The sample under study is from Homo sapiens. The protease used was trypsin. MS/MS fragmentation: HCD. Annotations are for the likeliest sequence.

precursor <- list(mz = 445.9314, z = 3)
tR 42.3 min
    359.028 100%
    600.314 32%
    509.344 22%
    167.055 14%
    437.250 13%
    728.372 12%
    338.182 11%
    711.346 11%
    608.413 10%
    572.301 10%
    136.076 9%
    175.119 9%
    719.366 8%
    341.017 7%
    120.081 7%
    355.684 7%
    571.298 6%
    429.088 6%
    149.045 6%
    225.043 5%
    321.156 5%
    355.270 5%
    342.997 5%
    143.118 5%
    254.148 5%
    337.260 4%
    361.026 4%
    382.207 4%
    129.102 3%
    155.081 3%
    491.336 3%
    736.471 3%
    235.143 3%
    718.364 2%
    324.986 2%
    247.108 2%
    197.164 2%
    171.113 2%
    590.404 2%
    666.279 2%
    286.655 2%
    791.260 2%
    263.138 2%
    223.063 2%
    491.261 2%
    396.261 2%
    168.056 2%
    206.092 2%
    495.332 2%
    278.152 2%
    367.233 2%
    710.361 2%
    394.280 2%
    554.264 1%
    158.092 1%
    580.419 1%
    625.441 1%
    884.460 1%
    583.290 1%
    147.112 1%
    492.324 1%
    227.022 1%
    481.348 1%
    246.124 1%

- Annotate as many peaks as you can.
  175.119: y1; 338.182: y2; 437.250: y3; 600.314: y4; 728.372: y5; 884.460: y7; 491.261: y8^2+; 355.270: b3; 509.344: b5; 608.413: b6; 736.471: b7; 158.092: y1-NH3; 321.156: y2-NH3; 583.290: y4-NH3; 711.346: y5-NH3; 337.260: b3-H2O; 491.336: b5-H2O; 590.404: b6-H2O; 481.348: a5; 580.419: a6; 254.148: int(PGV); 367.233: int(LPGV); 382.207: int(PGVQ); 554.264: int(QYVY); 136.076: imm. Y

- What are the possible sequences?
  1) KLLPGVQYVYR: 99%

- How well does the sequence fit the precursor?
  Referenced to the computed m/z of 445.9310, the error is +1.0 ppm.

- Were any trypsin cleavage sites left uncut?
  1 found, after K1.

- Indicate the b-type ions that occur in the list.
  b3, b5, b6 and b7.